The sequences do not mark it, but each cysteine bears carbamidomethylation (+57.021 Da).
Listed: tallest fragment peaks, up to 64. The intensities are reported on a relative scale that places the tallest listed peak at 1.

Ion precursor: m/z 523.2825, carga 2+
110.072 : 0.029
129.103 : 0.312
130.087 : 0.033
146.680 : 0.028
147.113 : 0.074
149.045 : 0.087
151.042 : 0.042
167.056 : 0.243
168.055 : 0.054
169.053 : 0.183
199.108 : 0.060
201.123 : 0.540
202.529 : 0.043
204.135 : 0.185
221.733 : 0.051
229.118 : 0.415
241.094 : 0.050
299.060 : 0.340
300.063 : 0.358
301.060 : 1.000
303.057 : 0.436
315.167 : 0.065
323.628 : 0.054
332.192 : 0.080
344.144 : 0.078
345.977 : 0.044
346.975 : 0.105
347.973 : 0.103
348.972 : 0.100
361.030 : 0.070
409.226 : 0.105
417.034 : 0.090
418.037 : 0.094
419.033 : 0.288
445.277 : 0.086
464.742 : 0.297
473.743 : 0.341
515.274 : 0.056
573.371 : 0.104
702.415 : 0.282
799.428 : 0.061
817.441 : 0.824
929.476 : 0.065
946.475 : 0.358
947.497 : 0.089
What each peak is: 147.113 y1 +K; 204.135 y2 +G; 332.192 y3 +Q; 445.277 y4 +L; 573.371 y5 +K; 702.415 y6 +E; 817.441 y7 +D; 409.226 y7^2; 946.475 y8 +E; 473.743 y8^2; 229.118 b2 +VE; 344.144 b3 +D; 129.103 y1-H2O; 130.087 y1-NH3; 315.167 y3-NH3; 799.428 y7-H2O; 464.742 y8-H2O^2; 201.123 a2
Matches:
- VEDEKLQGK [99%]
Chemical formula: C44H76N12O17
Precursor mass error: +5.1 ppm
Share of listed intensity explained: 50%
Backbone bonds with an ion: 8 of 8
Precursor neutral mass: 1044.550 Da
Order taken from the database: none

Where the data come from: The analysed material came from Homo sapiens. The peptide ions were fragmented by HCD.